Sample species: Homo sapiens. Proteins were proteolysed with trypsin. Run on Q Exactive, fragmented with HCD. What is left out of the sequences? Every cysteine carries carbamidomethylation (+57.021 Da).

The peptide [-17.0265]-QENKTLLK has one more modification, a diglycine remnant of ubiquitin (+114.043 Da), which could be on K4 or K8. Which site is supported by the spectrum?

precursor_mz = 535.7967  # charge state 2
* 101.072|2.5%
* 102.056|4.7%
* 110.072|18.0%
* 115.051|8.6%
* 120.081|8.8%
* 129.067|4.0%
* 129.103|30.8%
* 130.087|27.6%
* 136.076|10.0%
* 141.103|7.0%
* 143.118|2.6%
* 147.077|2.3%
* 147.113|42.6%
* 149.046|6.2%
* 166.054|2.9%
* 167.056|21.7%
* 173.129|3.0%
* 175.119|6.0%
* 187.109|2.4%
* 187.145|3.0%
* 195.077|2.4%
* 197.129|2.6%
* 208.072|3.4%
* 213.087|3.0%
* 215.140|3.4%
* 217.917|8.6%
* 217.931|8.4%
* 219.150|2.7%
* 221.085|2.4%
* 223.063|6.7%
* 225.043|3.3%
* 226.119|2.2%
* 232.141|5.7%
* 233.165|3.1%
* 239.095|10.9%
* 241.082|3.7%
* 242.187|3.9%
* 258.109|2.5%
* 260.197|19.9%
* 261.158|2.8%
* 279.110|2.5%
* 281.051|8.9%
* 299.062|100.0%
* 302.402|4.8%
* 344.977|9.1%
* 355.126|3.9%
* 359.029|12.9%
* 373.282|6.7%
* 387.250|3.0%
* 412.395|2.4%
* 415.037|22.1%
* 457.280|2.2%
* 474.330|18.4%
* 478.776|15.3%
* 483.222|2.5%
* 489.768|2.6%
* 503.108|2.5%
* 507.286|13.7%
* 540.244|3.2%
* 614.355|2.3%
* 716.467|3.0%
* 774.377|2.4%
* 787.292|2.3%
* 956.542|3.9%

The peptide is [-17.0265]-QENK[+114.0429]TLLK; the site is K4. K4 fits y1+ at 147.113, y2+ at 260.197 and y4+ at 474.330; the alternative, K8, fails to.

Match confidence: 0.99
Peak identities:
- 101.072: imm(Q)
- 102.056: imm(E)
- 129.103: y1-H2O+
- 130.087: y1-NH3+
- 147.113: y1+
- 213.087: a2+
- 241.082: b2+
- 242.187: y2-H2O+
- 260.197: y2+
- 355.126: b3+
- 373.282: y3+
- 457.280: internal K[+114.0429]TL
- 474.330: y4+
- 716.467: y5+